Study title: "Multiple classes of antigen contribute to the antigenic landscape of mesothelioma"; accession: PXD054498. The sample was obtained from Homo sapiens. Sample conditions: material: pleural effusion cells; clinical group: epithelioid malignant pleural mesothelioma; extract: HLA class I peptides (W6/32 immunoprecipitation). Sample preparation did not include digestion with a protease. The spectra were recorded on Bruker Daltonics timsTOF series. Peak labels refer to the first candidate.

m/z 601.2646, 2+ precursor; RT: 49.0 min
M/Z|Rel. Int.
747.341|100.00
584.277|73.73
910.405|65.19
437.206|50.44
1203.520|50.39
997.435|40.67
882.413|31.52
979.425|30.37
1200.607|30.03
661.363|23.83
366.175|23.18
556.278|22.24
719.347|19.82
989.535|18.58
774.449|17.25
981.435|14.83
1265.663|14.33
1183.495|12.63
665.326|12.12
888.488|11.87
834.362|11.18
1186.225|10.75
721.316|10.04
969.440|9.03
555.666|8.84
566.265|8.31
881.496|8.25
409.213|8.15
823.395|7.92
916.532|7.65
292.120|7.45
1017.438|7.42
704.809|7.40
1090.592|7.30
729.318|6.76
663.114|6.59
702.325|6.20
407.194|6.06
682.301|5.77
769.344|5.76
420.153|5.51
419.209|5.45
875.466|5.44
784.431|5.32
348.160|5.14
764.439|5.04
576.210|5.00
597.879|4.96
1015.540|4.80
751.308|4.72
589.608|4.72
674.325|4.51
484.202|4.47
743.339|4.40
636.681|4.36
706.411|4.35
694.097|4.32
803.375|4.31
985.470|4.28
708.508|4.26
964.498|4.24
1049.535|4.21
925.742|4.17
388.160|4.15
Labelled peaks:
348.160 → b3-H2O
366.175 → b3
409.213 → a4
437.206 → b4
556.278 → a5
566.265 → b5-H2O
584.277 → b5
719.347 → a6
747.341 → b6
882.413 → a7
910.405 → b7
969.440 → a8
979.425 → b8-H2O
997.435 → b8
Call: DLHAFYYSW
Confidence: 0.99
Calculated monoisotopic mass: 1200.5240 Da
Share of listed intensity explained: 52%
Bond coverage: 6 of 8
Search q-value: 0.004
Taxon: Homo sapiens
Neutral mass: 1200.515 Da
Residues whose order the peaks leave open: D1-H3